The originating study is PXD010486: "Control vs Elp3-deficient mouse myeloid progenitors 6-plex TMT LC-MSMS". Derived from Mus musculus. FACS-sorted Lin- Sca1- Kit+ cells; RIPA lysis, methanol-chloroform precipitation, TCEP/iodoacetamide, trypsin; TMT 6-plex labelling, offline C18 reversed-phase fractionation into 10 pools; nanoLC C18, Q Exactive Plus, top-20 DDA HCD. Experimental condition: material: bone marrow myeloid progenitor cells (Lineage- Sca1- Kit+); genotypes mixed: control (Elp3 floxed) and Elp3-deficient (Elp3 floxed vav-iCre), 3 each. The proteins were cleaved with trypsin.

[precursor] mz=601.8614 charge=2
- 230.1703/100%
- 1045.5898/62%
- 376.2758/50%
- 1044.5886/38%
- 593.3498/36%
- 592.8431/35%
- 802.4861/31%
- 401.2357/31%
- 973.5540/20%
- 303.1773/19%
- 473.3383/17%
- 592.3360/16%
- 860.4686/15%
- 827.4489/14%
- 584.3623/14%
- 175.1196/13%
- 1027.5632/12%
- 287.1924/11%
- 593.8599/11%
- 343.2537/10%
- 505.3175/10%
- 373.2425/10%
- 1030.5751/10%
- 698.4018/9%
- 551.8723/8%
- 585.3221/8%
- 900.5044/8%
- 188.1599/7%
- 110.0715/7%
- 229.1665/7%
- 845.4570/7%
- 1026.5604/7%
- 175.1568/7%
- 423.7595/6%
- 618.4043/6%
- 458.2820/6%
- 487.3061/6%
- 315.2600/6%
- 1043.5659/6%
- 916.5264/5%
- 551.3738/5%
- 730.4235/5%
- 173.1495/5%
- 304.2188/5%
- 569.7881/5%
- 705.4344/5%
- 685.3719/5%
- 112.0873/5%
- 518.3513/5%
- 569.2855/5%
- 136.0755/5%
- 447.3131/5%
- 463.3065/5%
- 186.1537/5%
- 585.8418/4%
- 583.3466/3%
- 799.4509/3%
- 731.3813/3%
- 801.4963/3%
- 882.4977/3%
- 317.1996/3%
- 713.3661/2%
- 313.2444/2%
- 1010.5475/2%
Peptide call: [TMT6plex]-GNPSLEK[TMT6plex]
Certainty: confident, 99%
Competing matches: none
Monoisotopic mass: 1201.7072 Da
Mass error: +0.8 ppm
Share of listed intensity explained: 42%
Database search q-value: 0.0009
Taxon: Mus musculus
Identified fragments:
376.28  y1
505.32  y2
618.40  y3
705.43  y4
802.49  y5
916.53  y6
287.19  b1
401.24  b2
585.32  b4
698.40  b5
827.45  b6
487.31  y2-H2O
373.24  a2
799.45  a6
593.35  precursor-NH3^2+
230.17  intact tag